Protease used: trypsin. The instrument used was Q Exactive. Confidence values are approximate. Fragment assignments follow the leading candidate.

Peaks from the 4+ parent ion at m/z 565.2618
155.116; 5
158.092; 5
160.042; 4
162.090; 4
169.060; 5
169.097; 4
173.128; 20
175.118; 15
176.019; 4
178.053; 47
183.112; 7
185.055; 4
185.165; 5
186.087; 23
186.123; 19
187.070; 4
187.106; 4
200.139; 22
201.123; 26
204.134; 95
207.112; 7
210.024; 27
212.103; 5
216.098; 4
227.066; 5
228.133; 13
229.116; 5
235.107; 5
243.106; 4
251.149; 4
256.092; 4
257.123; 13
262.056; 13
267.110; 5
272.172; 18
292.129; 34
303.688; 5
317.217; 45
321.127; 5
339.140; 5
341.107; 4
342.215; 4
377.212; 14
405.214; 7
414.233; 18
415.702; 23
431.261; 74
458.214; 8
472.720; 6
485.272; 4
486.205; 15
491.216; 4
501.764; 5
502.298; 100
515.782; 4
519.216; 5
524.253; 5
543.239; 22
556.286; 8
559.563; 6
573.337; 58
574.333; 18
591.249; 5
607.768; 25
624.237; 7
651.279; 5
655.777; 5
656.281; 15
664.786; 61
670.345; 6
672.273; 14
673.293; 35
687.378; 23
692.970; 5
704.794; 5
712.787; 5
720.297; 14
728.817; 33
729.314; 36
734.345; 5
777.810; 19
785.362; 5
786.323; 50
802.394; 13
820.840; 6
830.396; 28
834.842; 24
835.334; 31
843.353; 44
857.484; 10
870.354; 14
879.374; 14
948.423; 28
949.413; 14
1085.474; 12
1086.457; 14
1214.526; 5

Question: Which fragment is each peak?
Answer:
internal-NA-28 158.09
internal-GE-18 169.06
internal-NA 186.09
y2-18 186.12
internal-GE 187.07
y2-17 187.11
internal-NI-28 200.14
y2 204.13
a2 207.11
internal-NI 228.13
b2 235.11
internal-IH 251.15
internal-NAA 257.12
internal-HE 267.11
y3 317.22
internal-SNH 339.14
y4-17 414.23
y4 431.26
a4 458.21
y5-17 485.27
b4 486.21
y5 502.30
b5 543.24
y6 573.34
b10^2 607.77
b11-18^2 655.78
b11-17^2 656.28
b11^2 664.79
y7-17 670.35
b6 672.27
y7 687.38
b12-17^2 720.30
b12^2 728.82
b12^2 M+1 729.31
b13-17^2 777.81
y14-17^2 785.36
b13^2 786.32
y8 802.39
b14-17^2 834.84
b7 835.33
b14^2 843.35
b15-17^2 870.35
b8 948.42
b9 1085.47
b10 1214.53

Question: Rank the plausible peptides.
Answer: FSNHGEYIHENQDNAANIGK
P(correct): 99%
Could also be: nothing close

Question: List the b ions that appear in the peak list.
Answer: b2, b4, b5, b6, b7, b8, b9, b10, b11, b12, b13 and b14.

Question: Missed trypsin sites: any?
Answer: None were missed.